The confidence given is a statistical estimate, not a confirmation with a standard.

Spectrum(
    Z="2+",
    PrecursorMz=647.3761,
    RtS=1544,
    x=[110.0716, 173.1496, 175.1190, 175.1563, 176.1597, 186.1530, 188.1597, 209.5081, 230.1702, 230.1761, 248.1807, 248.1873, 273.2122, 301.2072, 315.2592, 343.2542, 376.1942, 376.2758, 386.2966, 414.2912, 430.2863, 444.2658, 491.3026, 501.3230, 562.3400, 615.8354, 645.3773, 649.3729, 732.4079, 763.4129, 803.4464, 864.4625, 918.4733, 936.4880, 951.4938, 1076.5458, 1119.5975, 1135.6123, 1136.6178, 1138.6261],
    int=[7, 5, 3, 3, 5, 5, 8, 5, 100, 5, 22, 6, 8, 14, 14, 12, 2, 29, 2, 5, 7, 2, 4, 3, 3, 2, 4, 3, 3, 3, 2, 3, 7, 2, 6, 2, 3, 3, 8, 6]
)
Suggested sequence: [TMT6plex]-LSTNSADK[TMT6plex] (near certain, 99%)
PTMs: a TMT 6/10/11-plex tag on the N-terminus and a TMT 6/10/11-plex tag on K8; Chemical formula: C49[13C]8H98N12[15N]2O19; Precursor mass error: +2.7 ppm; Intensity explained: 60%; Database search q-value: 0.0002; From protein: Amino acid transporter heavy chain SLC3A1 (SLC3A1, Q07837); Measured neutral mass: 1292.738 Da; Order not fixed by the main ion series: none
Assigned peaks:
  230.1702 cleaved tag
  376.2758 y(1)
  315.2592 a(1)
  343.2542 b(1)
  430.2863 b(2)
  918.4733 b(7)
  951.4938 y(7)
  491.3026 y(2)
  645.3773 b(4)
  562.3400 y(3)
  763.4129 y(5)
  732.4079 b(5)
  649.3729 y(4)
  864.4625 y(6)
  803.4464 b(6)

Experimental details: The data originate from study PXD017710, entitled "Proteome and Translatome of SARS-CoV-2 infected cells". Sample source (organism): Homo sapiens. Conditions of this sample: run type: fraction series; material: cells; fraction: 4. The enzyme used for digestion was trypsin. The fragmentation method was HCD, and the measurements were made on Q Exactive HF.